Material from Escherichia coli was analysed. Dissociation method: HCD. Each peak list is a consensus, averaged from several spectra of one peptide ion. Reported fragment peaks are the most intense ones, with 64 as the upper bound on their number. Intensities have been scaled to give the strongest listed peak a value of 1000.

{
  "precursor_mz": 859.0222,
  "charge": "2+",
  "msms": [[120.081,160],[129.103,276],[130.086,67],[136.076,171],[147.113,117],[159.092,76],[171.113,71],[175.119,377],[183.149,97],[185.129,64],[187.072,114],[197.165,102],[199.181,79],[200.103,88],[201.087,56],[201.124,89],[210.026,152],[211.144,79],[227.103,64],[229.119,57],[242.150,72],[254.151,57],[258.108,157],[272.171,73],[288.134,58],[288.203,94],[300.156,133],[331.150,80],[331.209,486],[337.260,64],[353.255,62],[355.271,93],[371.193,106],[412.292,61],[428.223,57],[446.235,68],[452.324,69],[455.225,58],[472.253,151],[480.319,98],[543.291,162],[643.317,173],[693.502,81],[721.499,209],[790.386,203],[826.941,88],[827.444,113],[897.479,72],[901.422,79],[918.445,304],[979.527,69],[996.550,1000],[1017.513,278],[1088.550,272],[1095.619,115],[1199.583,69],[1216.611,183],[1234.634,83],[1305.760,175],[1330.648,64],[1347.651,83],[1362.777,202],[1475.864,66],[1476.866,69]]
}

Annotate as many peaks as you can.
y1 175.119 | y3 331.209 | y4 446.235 | y5 543.291 | y10 996.550 | y11 1095.619 | y13 1305.760 | y14 1362.777 | y15 1475.864 | b3 355.271 | b4 412.292 | b7 721.499 | y4-H2O 428.223 | y10-NH3 979.527 | b3-H2O 337.260 | a7 693.502 | internal-VPG 254.151 | y15 M+1 1476.866

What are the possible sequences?
KLLGPIVPGTVVPN(+0.98)GVR (0.99)

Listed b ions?
b3, b4 and b7.

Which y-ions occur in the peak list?
y1, y3, y4, y5, y10, y11, y13, y14 and y15.

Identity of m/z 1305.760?
m/z 1305.760 is due to y13, that is, the last 13 residues (PIVPGTVVPNGVR), charge 1+.

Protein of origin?
2-methylcitrate dehydratase (prpD, P77243), residues 59 to 75.